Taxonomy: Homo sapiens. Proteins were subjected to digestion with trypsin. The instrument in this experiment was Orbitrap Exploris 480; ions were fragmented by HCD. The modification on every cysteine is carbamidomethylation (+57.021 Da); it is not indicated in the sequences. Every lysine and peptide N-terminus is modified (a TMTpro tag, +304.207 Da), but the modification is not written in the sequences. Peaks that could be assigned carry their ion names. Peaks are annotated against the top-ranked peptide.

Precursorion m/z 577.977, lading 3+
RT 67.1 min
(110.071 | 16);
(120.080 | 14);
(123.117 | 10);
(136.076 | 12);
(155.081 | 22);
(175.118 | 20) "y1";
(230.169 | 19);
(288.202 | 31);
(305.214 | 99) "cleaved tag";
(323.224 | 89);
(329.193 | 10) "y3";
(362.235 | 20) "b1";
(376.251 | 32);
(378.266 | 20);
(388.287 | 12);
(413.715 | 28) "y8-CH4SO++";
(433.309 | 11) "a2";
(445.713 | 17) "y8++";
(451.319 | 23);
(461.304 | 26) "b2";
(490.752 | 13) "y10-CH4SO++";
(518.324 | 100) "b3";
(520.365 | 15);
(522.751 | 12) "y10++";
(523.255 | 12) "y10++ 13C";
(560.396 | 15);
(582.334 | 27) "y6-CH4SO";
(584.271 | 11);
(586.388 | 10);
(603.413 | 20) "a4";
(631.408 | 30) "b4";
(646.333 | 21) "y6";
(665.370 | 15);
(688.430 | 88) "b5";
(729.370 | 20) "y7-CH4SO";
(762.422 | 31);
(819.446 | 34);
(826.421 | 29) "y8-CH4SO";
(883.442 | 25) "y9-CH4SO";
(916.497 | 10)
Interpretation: GVGLGPGPM[Oxidation]GLM[Oxidation]GPR
Match confidence: 99%
Modified residues: oxidation on M9 and oxidation on M12
Elemental formula: C68[13C]7H127N19[15N]2O21S2
Theoretical neutral mass: 1730.9132 Da
Bonds covered: 9 of 14
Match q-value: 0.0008
Organism: Homo sapiens
Order not shown by the fragments: P6-G7, P8-M9, G10-M12, G13-P14